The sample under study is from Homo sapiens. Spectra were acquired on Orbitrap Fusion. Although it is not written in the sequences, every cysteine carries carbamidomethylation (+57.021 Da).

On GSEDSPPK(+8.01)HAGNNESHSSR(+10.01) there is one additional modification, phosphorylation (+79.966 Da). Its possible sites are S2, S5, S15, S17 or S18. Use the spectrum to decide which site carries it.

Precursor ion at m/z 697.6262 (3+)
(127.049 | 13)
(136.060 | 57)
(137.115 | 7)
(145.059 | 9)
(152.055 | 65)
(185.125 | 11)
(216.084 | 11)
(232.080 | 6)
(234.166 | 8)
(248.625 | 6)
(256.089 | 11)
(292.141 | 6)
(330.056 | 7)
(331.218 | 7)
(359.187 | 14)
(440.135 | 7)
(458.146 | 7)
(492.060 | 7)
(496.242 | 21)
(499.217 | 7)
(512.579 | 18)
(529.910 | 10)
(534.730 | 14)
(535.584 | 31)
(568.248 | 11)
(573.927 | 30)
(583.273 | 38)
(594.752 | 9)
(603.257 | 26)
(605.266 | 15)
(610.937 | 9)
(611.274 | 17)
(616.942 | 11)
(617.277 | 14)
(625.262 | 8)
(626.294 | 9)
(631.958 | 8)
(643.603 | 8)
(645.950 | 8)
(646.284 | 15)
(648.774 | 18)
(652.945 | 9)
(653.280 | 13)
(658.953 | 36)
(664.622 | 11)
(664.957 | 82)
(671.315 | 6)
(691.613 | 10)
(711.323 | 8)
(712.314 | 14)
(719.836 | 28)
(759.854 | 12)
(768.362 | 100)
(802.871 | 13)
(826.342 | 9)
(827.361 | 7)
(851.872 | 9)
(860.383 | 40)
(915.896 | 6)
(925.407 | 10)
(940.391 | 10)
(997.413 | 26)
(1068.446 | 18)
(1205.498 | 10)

S5 is the site: GSEDS(+79.97)PPK(+8.01)HAGNNESHSSR(+10.01). S5, not S2, is consistent with b2 at 145.059 and y15 2+ at 851.872. A modification at S5 accounts for y5 at 583.273, y13 2+ at 719.836 and y14 2+ at 768.362, whereas one at S15 does not. Compatible with y5 at 583.273, y13 2+ at 719.836 and y14 2+ at 768.362: S5. Not compatible: S17.

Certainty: 99%
Peak assignments:
* 127.049 = b2-H2O
* 145.059 = b2
* 185.125 = y1
* 234.166 = int. PK(+8.01)
* 248.625 = y4 2+
* 256.089 = b3-H2O
* 292.141 = y5 2+
* 331.218 = int. PPK(+8.01)
* 359.187 = y3
* 458.146 = b5-H3PO4
* 496.242 = y4
* 499.217 = y9 2+
* 534.730 = y10 2+
* 583.273 = y5
* 594.752 = y11-NH3 2+
* 603.257 = y11 2+
* 664.957 = precursor-H3PO4 3+
* 671.315 = y12 2+
* 691.613 = precursor-H2O 3+
* 711.323 = y13-NH3 2+
* 712.314 = y6
* 719.836 = y13 2+
* 759.854 = y14-NH3 2+
* 768.362 = y14 2+
* 802.871 = y15-H3PO4 2+
* 826.342 = y7
* 851.872 = y15 2+
* 860.383 = y16-H3PO4 2+
* 925.407 = b9-H3PO4
* 940.391 = y8
* 997.413 = y9
* 1068.446 = y10
* 1205.498 = y11